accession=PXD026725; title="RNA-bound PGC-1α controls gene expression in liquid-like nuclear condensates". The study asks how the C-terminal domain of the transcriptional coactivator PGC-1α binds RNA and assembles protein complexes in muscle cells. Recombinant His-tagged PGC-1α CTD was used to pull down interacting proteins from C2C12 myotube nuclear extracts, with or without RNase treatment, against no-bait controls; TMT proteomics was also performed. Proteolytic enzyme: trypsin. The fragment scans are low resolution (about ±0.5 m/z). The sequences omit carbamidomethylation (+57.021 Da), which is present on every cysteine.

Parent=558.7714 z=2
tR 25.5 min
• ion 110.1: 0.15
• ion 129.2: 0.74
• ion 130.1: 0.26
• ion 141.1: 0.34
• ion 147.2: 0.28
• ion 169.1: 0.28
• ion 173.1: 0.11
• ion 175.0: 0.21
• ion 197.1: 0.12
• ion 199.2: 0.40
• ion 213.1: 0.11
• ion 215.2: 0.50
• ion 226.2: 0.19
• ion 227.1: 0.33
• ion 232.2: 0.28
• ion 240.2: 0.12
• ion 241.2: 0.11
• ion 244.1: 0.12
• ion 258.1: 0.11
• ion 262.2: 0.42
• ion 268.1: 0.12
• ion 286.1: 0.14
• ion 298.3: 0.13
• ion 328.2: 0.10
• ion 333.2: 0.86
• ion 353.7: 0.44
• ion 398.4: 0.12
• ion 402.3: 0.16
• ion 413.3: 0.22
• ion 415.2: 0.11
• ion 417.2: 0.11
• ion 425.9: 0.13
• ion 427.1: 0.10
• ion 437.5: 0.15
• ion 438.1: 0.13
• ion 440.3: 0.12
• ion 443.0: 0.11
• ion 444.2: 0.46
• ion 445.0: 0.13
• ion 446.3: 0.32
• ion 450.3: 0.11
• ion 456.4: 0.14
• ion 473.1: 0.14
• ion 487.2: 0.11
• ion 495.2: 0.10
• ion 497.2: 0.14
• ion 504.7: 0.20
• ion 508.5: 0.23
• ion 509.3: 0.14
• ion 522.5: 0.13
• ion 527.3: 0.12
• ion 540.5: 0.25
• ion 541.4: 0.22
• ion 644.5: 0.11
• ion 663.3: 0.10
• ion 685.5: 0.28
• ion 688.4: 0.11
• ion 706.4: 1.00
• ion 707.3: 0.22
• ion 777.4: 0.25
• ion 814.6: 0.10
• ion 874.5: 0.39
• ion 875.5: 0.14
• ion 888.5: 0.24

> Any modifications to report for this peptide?
No, there is none to report.

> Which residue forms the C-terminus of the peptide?
Lysine, K.

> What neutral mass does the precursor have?
1115.528 Da, which is the difference m/z − 1.00728 multiplied by 2.

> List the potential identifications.
EIPAPTNSCK
Certainty: 0.99

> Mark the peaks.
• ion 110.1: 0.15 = unknown
• ion 129.2: 0.74 = y(1)-H2O
• ion 130.1: 0.26 = unknown
• ion 141.1: 0.34 = unknown
• ion 147.2: 0.28 = y(1)
• ion 169.1: 0.28 = unknown
• ion 173.1: 0.11 = unknown
• ion 175.0: 0.21 = unknown
• ion 197.1: 0.12 = unknown
• ion 199.2: 0.40 = unknown
• ion 213.1: 0.11 = unknown
• ion 215.2: 0.50 = a(2)
• ion 226.2: 0.19 = unknown
• ion 227.1: 0.33 = unknown
• ion 232.2: 0.28 = unknown
• ion 240.2: 0.12 = unknown
• ion 241.2: 0.11 = unknown
• ion 244.1: 0.12 = unknown
• ion 258.1: 0.11 = unknown
• ion 262.2: 0.42 = unknown
• ion 268.1: 0.12 = unknown
• ion 286.1: 0.14 = unknown
• ion 298.3: 0.13 = unknown
• ion 328.2: 0.10 = unknown
• ion 333.2: 0.86 = unknown
• ion 353.7: 0.44 = y(6)²⁺
• ion 398.4: 0.12 = unknown
• ion 402.3: 0.16 = unknown
• ion 413.3: 0.22 = unknown
• ion 415.2: 0.11 = unknown
• ion 417.2: 0.11 = unknown
• ion 425.9: 0.13 = unknown
• ion 427.1: 0.10 = unknown
• ion 437.5: 0.15 = unknown
• ion 438.1: 0.13 = unknown
• ion 440.3: 0.12 = unknown
• ion 443.0: 0.11 = unknown
• ion 444.2: 0.46 = unknown
• ion 445.0: 0.13 = unknown
• ion 446.3: 0.32 = unknown
• ion 450.3: 0.11 = unknown
• ion 456.4: 0.14 = unknown
• ion 473.1: 0.14 = unknown
• ion 487.2: 0.11 = unknown
• ion 495.2: 0.10 = unknown
• ion 497.2: 0.14 = unknown
• ion 504.7: 0.20 = unknown
• ion 508.5: 0.23 = unknown
• ion 509.3: 0.14 = unknown
• ion 522.5: 0.13 = unknown
• ion 527.3: 0.12 = unknown
• ion 540.5: 0.25 = unknown
• ion 541.4: 0.22 = unknown
• ion 644.5: 0.11 = unknown
• ion 663.3: 0.10 = unknown
• ion 685.5: 0.28 = unknown
• ion 688.4: 0.11 = y(6)-H2O
• ion 706.4: 1.00 = y(6)
• ion 707.3: 0.22 = y(6) M+1
• ion 777.4: 0.25 = y(7)
• ion 814.6: 0.10 = unknown
• ion 874.5: 0.39 = y(8)
• ion 875.5: 0.14 = y(8) M+1
• ion 888.5: 0.24 = unknown

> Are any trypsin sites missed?
No.

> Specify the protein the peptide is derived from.
Zinc finger E-box-binding homeobox 1 (Zeb1, Q64318), residues 475 to 484.

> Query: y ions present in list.
y1, y6, y7 and y8.

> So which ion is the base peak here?
mz=706.4; ion=y(6); description=the last 6 residues (PTNSCK), charge 1+